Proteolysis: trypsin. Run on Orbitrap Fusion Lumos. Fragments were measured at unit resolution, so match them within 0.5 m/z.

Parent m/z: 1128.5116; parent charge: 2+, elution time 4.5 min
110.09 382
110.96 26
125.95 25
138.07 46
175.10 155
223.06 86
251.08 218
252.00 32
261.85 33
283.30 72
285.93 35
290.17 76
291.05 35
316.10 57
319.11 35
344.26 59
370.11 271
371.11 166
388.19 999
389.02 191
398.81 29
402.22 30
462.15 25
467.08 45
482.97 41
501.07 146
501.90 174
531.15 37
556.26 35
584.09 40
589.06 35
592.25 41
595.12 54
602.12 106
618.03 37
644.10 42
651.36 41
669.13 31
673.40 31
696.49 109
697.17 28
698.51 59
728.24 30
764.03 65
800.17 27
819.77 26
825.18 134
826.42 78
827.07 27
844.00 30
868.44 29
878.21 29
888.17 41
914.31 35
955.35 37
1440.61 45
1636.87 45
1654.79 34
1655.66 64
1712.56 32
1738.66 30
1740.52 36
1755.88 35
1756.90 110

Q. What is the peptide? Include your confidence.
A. SYHITQSGENGKEETQYER, probability 0.99

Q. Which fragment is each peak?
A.
  388.19 b3+
  110.09 imm(H)
  370.11 b3-H2O+
  251.08 b2+
  389.02 b3+ M+1
  175.10 y1+
  501.07 b4+
  825.18 y6+
  696.49 y5+
  602.12 b5+
  223.06 a2+
  764.03 y13++
  595.12 y4+
  467.08 y3+
  584.09 b5-H2O+
  1755.88 y15+
  285.93 y2-H2O+
  1654.79 y14+
  1738.66 y15-NH3+
  878.21 y15++
  800.17 b7-NH3+

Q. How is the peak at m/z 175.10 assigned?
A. The annotation at m/z 175.10 is y1+, which stands for the last residue (R), charge 1+.

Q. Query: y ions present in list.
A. y1, y3, y4, y5, y6, y13, y14 and y15.

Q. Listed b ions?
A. b2, b3, b4 and b5.

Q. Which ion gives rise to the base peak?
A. Assignment for m/z 388.19: b3+, i.e. the first 3 residues (SYH), charge 1+.